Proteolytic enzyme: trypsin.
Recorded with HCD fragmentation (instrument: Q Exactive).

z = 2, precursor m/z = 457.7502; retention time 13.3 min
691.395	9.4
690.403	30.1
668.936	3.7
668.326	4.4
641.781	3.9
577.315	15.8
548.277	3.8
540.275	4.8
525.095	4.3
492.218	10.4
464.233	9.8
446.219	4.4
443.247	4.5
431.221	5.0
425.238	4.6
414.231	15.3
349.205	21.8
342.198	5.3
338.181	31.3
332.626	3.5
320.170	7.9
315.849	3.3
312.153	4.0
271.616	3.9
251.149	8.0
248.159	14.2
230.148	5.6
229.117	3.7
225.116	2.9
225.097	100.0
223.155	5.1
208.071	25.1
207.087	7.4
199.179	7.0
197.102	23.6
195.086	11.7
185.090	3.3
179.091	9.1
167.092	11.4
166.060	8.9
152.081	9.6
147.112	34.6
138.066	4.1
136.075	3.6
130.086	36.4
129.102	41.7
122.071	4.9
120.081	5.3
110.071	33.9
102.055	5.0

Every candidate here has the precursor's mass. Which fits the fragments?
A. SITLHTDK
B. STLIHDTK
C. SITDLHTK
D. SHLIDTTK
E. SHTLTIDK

Choice D, SHLIDTTK. Matched b and y ion counts: 2 for A, 3 for B, 3 for C, 9 for D and 5 for E.

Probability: 0.99
Peaks accounted for:
147.112 y1
248.159 y2
349.205 y3
464.233 y4
577.315 y5
690.403 y6
414.231 y7++
225.097 b2
338.181 b3
129.102 y1-H2O
130.086 y1-NH3
230.148 y2-H2O
446.219 y4-H2O
207.087 b2-H2O
320.170 b3-H2O
548.277 b5-H2O
197.102 a2
223.155 int. HL-CO
229.117 int. ID
251.149 int. HL
342.198 int. LID
443.247 int. LIDT
110.071 H immonium